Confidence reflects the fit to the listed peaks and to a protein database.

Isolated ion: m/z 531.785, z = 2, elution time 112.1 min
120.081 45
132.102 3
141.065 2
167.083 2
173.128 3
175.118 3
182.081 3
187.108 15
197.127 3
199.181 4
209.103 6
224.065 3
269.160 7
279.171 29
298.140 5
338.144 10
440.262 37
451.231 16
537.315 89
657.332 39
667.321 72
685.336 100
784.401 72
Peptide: HAELSFVFL
Posterior probability: 99%
Monoisotopic mass: 1061.5546 Da | Share of listed intensity explained: 62% | Protein: Collagen alpha-2(VI) chain (COL6A2, P12110) | Protein's organism: Homo sapiens | Peptide ends: one end was not made by the enzyme
Fragment assignments:
685.336 → b6+
667.321 → b6-H2O+
784.401 → b7+
120.081 → Imm-F
279.171 → y2+
451.231 → b4+
338.144 → b3+
209.103 → b2+
132.102 → y1+

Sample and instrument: Sample from Homo sapiens. Cleavage enzyme: trypsin. Spectra were acquired on Q Exactive.